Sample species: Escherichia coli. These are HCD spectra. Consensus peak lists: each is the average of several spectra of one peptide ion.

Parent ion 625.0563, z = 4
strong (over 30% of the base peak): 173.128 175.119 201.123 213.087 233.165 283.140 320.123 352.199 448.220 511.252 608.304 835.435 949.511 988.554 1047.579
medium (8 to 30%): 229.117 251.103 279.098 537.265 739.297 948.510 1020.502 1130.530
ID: TLHIYNWSDYIAPDTVANFEK
Estimated probability: 0.90
Competing matches: nothing close
Chemical formula: C116H165N27O35 | Matched intensity: 23% | Cleavages seen: 5 of 20 | Source protein: Putrescine-binding periplasmic protein PotF (potF, P31133) | Residues whose order the peaks leave open: T1-H3, I4-D9, Y10-A12, P13-V16, N18-K21
Identified fragments: 352.199 -> b3; 537.265 -> y4; 608.304 -> y5; 1020.502 -> y9; 1130.530 -> b9